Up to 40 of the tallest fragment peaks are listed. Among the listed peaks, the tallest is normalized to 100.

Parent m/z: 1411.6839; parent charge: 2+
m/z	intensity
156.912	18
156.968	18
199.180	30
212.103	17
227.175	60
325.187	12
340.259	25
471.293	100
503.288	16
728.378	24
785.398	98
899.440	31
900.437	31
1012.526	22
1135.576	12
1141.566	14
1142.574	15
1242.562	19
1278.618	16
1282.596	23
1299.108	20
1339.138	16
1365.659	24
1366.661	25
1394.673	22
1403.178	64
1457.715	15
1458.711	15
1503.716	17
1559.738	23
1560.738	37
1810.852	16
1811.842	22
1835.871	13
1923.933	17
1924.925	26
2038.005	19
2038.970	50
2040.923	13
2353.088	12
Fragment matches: {"199.180": "a(2)", "212.103": "int. PN", "227.175": "b(2)", "325.187": "int. PNL", "340.259": "b(3)", "471.293": "y(4)", "503.288": "int. IIFE", "728.378": "y(6)", "785.398": "y(7)", "899.440": "y(8)", "900.437": "y(8) 13C", "1012.526": "y(9)", "1135.576": "b(9)", "1141.566": "y(10)", "1142.574": "y(10) 13C", "1278.618": "y(11)", "1365.659": "y(12)", "1366.661": "y(12) 13C", "1403.178": "p-NH3^2", "1457.715": "b(12)", "1458.711": "b(12) 13C", "1559.738": "y(14)", "1560.738": "y(14) 13C", "1810.852": "b(15)", "1811.842": "b(15) 13C", "1923.933": "b(16)", "1924.925": "b(16) 13C"}
Best hit: IIIFEQEN[Deamidated]FQGHSHELNGPC[Carbamidomethyl]PNLK (prob. 40%); IIIFEQ[Deamidated]ENFQGHSHELNGPC[Carbamidomethyl]PNLK (prob. 35%); IIIFEQENFQ[Deamidated]GHSHELNGPC[Carbamidomethyl]PNLK (prob. 20%)
Protein: Beta-crystallin B2 (CRYBB2, P02522)
Position in protein: 19-42
Taxon: Bos taurus
Neutral mass: 2821.353 Da

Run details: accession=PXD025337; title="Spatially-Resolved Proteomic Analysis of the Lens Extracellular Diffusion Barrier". The sample was obtained from Bos taurus. The digest was prepared with trypsin. Instrument: Q Exactive Plus (fragmentation by HCD).